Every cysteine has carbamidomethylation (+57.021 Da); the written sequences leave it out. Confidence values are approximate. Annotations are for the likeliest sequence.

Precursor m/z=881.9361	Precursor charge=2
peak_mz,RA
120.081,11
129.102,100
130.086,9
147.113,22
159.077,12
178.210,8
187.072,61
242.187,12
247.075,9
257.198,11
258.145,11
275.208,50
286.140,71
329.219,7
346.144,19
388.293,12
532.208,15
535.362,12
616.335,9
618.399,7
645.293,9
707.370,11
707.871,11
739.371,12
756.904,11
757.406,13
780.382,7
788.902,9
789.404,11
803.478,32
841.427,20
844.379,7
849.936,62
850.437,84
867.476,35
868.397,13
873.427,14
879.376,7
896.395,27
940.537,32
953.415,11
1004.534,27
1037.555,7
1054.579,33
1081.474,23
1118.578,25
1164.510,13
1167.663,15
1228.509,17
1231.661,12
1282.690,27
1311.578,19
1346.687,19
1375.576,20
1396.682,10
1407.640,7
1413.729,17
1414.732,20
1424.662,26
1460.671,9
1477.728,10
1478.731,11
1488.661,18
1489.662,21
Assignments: 147.113 = y1 +K, 275.208 = y2 +K, 388.293 = y3 +L, 535.362 = y4 +F, 867.476 = y7 +GQM[Oxidation], 1004.534 = y8 +H, 1118.578 = y9 +N, 1231.661 = y10 +L, 616.335 = y10²⁺, 1346.687 = y11 +D, 1477.728 = y12 +M, 739.371 = y12²⁺, 788.902 = y13²⁺ +V, 187.072 = b2 +GE, 286.140 = b3 +V, 532.208 = b5 +MD, 645.293 = b6 +L, 896.395 = b8 +NH, 953.415 = b9 +G, 1081.474 = b10 +Q, 1228.509 = b11 +M[Oxidation], 1375.576 = b12 +F, 1488.661 = b13 +L, 129.102 = y1-H2O, 130.086 = y1-NH3, 257.198 = y2-H2O, 618.399 = y5-CH4SO, 803.478 = y7-CH4SO, 940.537 = y8-CH4SO, 1054.579 = y9-CH4SO, 1167.663 = y10-CH4SO, 1282.690 = y11-CH4SO, 1413.729 = y12-CH4SO, 707.370 = y12-CH4SO²⁺, 756.904 = y13-CH4SO²⁺, 879.376 = b8-NH3, 1164.510 = b11-CH4SO, 1311.578 = b12-CH4SO, 1424.662 = b13-CH4SO, 159.077 = a2, 258.145 = a3, 868.397 = a8, 1460.671 = a13, 849.936 = precursor-CH4SO²⁺, 873.427 = precursor-NH3²⁺, 242.187 = int. LK, 247.075 = int. MD, 346.144 = int. VMD, 120.081 = imm. F, 707.871 = y12-CH4SO²⁺ 13C, 757.406 = y13-CH4SO²⁺ 13C, 789.404 = y13²⁺ 13C, 850.437 = precursor-CH4SO²⁺ 13C, 1414.732 = y12-CH4SO 13C, 1478.731 = y12 13C, 1489.662 = b13 13C
Match: GEVMDLNHGQM[Oxidation]FLKK
Conf.: 99%
Theoretical neutral mass: 1761.8542 Da
Intensity explained: 94%
Precursor neutral mass: 1761.858 Da

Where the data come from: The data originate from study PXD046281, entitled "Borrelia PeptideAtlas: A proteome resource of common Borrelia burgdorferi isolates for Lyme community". Biological source: Borreliella burgdorferi. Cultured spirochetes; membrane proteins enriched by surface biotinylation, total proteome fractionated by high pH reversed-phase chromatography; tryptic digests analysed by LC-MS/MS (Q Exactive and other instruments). Sample conditions: run type: fraction series; strain: B31-5A4; extract: total proteome, high pH reversed-phase fractionation; fraction: fraction 8.